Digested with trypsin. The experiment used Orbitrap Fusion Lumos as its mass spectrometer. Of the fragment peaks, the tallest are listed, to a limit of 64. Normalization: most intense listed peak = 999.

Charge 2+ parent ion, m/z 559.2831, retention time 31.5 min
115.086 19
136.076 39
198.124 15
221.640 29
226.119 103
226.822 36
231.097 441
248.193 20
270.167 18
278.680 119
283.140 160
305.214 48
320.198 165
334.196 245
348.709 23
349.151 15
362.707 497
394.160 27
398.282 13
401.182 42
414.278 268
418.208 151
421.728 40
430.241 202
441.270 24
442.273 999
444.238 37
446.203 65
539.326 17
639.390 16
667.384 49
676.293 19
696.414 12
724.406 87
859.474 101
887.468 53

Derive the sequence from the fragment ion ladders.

The 2+ precursor at m/z 559.2831 corresponds to a neutral mass of 1116.552 Da.

y series, read from the C-terminus, beginning at water plus a proton (19.018):
y2 231.097: +212.079 = a gap (could be D + P, in either order)
y3 394.160: +163.063 = Y
y ion 676.293: +282.133 = a gap, left open
What is left from the last y ion to MH+: 441.27 = H with the terminal +304.21

b ladder, starting at 1.007 for a proton, read from the N-terminus:
b1 442.273: +441.266 = H with the terminal +304.21
b2 539.326: +97.053 = P
b3 667.384: +128.058 = Q
b4 724.406: +57.022 = G
b5 887.468: +163.062 = Y
From the final b ion to the whole peptide (MH+ minus water): 212.08 = a gap (could be D + P, in either order)

What the steps support is (tmtpro)-HPQGY(212.079 Da); they leave the rest open.

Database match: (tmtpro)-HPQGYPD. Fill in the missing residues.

- PD: calculated 212.080, observed 212.079
Calculated mass 1116.552 Da; observed 1116.552 Da.

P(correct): 98%
Annotated peaks: imm(Y) 136.076; PQ-CO internal 198.124; PQ internal 226.119; y2 231.097; PQG internal 283.140; tag ion 305.214; QGY internal 349.151; b4++ 362.707; y3 394.160; a1 414.278; b1 442.273; b5++ 444.238; PQGY internal 446.203; b2 539.326; a3 639.390; b3 667.384; y6 676.293; a4 696.414; b4 724.406; a5 859.474; b5 887.468